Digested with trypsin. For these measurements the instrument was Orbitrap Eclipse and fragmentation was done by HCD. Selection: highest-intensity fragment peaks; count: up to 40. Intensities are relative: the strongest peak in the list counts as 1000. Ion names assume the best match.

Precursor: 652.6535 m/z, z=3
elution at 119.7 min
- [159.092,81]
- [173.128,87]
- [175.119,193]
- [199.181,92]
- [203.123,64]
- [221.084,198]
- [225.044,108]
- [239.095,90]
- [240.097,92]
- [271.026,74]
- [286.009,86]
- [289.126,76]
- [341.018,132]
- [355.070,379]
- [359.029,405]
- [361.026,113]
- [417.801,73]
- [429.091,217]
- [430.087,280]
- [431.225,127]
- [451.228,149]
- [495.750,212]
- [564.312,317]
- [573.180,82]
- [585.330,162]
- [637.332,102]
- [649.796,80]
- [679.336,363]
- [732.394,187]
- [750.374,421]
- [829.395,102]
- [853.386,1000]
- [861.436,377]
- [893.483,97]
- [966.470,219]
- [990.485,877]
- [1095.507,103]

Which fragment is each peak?
a2: 173.128
y1: 175.119
b7++: 431.225
y3: 451.228
b8++: 495.750
y4: 564.312
b5: 585.330
y5: 679.336
b6: 732.394
y6: 750.374
y7: 853.386
b7: 861.436
y8: 966.470
b8: 990.485
y9: 1095.507

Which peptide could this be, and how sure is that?
1. VTRVEFEELCADLFER (firm)

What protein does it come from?
Hypoxia up-regulated protein 1 (I79_020107, G3I973), residues 343 to 358.

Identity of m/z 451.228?
That peak, m/z 451.228, is y3: the last 3 residues (FER), charge 1+.

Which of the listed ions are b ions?
b5, b6, b7 and b8.

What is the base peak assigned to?
Peak at m/z 853.386, assigned y7: the last 7 residues (CADLFER), charge 1+.